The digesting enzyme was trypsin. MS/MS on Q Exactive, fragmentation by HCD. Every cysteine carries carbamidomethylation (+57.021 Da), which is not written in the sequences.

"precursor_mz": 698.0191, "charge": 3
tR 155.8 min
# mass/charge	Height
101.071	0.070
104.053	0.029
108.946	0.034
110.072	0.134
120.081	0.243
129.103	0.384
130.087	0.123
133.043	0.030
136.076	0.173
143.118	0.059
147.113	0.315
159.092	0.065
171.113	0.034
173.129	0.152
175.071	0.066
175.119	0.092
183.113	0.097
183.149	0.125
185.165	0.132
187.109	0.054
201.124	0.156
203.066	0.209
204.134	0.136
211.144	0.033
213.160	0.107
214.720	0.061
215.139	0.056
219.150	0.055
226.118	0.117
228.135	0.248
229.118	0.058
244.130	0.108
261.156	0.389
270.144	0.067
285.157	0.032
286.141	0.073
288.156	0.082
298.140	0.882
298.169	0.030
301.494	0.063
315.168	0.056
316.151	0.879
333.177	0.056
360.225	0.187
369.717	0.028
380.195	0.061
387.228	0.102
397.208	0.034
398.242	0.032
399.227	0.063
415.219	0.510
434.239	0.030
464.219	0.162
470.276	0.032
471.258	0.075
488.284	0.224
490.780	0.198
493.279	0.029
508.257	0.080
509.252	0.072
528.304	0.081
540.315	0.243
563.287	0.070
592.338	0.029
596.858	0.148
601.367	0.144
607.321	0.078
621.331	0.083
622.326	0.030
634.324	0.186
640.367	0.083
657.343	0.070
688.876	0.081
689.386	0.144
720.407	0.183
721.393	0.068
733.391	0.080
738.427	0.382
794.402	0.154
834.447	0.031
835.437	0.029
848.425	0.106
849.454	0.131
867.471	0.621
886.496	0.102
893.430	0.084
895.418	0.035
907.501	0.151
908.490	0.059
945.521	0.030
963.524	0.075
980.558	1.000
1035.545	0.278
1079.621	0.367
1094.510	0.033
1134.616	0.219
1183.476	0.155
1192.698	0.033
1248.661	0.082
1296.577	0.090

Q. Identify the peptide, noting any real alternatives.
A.
1) GAVIGIDLGTTNSCVAVMEGK 99%

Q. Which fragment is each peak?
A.
147.113 → y(1)+
204.134 → y(2)+
333.177 → y(3)+
464.219 → y(4)+
563.287 → y(5)+
634.324 → y(6)+
733.391 → y(7)+
893.430 → y(8)+
1094.510 → y(10)+
1296.577 → y(12)+
228.135 → b(3)+
398.242 → b(5)+
129.103 → y(1)-H2O+
130.087 → y(1)-NH3+
187.109 → y(2)-NH3+
315.168 → y(3)-H2O+
316.151 → y(3)-NH3+
980.558 → b(11)-H2O+
101.071 → a(2)+
286.141 → GID internal
399.227 → IGID internal
104.053 → imm. M
133.043 → imm. C(cam)

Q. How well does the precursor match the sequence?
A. m/z (calc) = 698.0186; error = +0.7 ppm.

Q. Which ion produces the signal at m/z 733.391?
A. The peak at m/z 733.391 is assigned to y(7)+, which represents the last 7 residues (VAVMEGK), charge 1+.

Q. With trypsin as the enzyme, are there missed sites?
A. No missed cleavages.

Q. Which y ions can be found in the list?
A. y1, y2, y3, y4, y5, y6, y7, y8, y10 and y12.